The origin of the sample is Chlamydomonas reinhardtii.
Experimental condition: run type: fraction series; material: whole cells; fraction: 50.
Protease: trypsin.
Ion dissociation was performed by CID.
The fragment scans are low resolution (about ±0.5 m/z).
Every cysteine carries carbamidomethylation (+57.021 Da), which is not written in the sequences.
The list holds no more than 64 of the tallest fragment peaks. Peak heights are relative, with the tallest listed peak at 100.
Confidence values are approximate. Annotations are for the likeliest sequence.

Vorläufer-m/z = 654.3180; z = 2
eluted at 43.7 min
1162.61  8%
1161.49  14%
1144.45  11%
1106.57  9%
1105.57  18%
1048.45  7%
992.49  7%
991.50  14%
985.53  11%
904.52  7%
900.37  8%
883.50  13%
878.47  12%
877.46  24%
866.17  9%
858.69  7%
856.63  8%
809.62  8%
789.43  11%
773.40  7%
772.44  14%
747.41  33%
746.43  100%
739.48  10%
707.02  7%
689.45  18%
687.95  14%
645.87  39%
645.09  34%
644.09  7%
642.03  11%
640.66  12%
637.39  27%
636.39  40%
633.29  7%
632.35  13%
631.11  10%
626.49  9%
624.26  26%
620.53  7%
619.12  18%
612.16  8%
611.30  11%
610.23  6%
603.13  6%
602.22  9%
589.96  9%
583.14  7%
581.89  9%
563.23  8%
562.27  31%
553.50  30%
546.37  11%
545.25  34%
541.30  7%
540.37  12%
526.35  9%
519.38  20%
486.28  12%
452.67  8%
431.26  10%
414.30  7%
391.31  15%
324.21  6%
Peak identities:
391.31 y3
431.26 b4
519.38 y4
545.25 b5-NH3
546.37 b5-NH3 M+1
553.50 y10^2+
562.27 b5
563.23 b5 M+1
602.22 b6-NH3
619.12 b6 or y11^2+
632.35 y5
633.29 y5 M+1
645.09 precursor-H2O^2+
689.45 y6
746.43 y7
747.41 y7 M+1
789.43 b8
877.46 y8
878.47 y8 M+1
900.37 b9-NH3
991.50 y9
992.49 y9 M+1
1048.45 b10
1105.57 y10
1106.57 y10 M+1
1144.45 b11-NH3
1161.49 b11
1162.61 b11 M+1
Top candidate: AMNNMGGLQMLK 99%
Calculated mass: 1306.6196 Da
Precursor error: +1.4 ppm
Explained intensity: 56%
Order not shown by the fragments: A1-M2